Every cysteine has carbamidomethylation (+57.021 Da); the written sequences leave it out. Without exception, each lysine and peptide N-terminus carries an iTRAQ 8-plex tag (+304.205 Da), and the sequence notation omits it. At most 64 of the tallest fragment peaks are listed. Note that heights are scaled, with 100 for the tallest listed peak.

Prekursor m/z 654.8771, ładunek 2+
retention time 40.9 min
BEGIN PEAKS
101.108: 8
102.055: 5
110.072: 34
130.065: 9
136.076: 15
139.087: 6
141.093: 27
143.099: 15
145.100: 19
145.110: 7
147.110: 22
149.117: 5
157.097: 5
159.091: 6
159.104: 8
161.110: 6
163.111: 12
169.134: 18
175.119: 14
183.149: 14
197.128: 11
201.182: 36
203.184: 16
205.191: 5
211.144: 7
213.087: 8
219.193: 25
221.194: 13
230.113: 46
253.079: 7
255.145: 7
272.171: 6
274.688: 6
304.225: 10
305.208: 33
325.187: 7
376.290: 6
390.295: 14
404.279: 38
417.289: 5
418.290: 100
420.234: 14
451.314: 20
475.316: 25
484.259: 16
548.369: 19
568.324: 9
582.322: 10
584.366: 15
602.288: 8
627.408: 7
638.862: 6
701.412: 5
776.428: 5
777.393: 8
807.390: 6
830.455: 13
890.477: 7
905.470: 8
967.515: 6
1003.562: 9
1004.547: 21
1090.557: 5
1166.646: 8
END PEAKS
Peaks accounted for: 404.279: b1, 136.076: immonium Y, 175.119: y1, 905.470: y7, 255.145: y2-NH3, 272.171: y2, 776.428: y6, 102.055: immonium E
First choice: VEEYVLPR
Estimated confidence: probable, 90%
Modifications: only the fixed ones | Share of listed intensity explained: 11% | Cleavages seen: 4 of 7 | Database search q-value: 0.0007 | Taxon: Penaeus vannamei

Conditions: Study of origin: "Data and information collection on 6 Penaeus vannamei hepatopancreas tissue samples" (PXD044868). The sample is from Penaeus vannamei. Sample details: material: hepatopancreas; treatment: white spot syndrome virus infection; time: 12 h post infection. Proteins were digested with trypsin. For these measurements the instrument was Q Exactive HF.